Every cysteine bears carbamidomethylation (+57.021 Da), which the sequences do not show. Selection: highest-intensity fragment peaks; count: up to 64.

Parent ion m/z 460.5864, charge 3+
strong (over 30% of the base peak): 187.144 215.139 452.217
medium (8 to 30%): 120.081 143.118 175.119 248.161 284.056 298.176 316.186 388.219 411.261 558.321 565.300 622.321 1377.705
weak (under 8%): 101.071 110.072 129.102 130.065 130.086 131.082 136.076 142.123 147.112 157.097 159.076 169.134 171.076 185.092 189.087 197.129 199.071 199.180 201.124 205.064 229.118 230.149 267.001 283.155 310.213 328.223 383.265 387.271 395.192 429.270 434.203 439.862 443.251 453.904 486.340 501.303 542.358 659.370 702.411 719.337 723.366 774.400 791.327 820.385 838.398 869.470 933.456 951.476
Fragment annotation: 129.102 [y1-H2O] | 130.086 [y1-NH3] | 131.082 [internal TG-CO] | 147.112 [y1] | 159.076 [internal TG] | 187.144 [a2] | 197.129 [b2-H2O] | 201.124 [internal ID-CO] | 205.064 [internal GM(ox)] | 215.139 [b2] | 229.118 [internal ID] | 230.149 [y2-H2O] | 248.161 [y2] | 283.155 [y5++] | 298.176 [b3-H2O] | 310.213 [internal LTL-H2O] | 316.186 [b3] | 328.223 [internal LTL] | 388.219 [y4-CH4SO] | 395.192 [y3] | 411.261 [b4-H2O] | 429.270 [b4] | 434.203 [y4-H2O] | 443.251 [internal TLID] | 452.217 [y4] | 501.303 [y5-CH4SO] | 542.358 [b5] | 558.321 [y6-CH4SO] | 565.300 [y5] | 622.321 [y6] | 659.370 [y7-CH4SO] | 723.366 [y7] | 774.400 [y8-CH4SO] | 820.385 [y8-H2O] | 838.398 [y8] | 951.476 [y9]
Possible identities:
1. TLTLIDTGIGM(ox)TK, low
2. TLTIIDTGIGM(ox)TK, low
These differ only by I and L, which have the same mass.
Precursor neutral mass: 1378.737 Da

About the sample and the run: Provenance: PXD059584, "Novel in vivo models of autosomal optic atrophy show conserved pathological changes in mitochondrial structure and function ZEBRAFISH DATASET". Organism(s): Danio rerio. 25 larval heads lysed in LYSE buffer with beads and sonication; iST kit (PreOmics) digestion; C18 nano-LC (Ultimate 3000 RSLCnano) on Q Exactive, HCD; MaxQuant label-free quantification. Recorded for this sample: material: larval heads. The proteins had been digested by trypsin. Instrument for these spectra: Q Exactive. The software merged each recognised isotope cluster into one peak at charge 1.